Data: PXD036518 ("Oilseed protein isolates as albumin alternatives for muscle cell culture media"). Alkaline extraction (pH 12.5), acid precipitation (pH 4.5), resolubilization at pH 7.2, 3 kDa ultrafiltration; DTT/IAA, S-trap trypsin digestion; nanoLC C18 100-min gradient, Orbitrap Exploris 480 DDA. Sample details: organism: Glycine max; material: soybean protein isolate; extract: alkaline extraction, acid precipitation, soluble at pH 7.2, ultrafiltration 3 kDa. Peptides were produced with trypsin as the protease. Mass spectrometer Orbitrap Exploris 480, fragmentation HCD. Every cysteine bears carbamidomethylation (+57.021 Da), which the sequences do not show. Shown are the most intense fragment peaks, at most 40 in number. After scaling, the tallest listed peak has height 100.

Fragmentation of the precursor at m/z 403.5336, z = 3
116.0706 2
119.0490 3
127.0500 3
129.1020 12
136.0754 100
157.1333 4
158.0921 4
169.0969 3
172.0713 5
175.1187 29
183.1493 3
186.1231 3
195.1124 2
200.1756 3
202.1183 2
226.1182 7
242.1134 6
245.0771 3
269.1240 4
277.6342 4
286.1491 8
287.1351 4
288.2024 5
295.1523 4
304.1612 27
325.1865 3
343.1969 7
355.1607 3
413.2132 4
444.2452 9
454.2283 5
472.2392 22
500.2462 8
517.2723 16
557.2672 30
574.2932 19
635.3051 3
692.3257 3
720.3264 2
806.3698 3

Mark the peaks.
175.1187: y1; 304.1612: y2; 202.1183: y3^2+; 517.2723: y4; 574.2932: y5; 343.1969: b3; 472.2392: b4; 635.3051: b5; 692.3257: b6; 806.3698: b7; 158.0921: y1-17; 286.1491: y2-18; 287.1351: y2-17; 500.2462: y4-17; 557.2672: y5-17; 720.3264: y6-17; 325.1865: b3-18; 454.2283: b4-18; 200.1756: a2; 444.2452: a4; 172.0713: int(GN); 245.0771: int(DE); 136.0754: immonium Y

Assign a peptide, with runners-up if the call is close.
KVDEYGNVER (99%)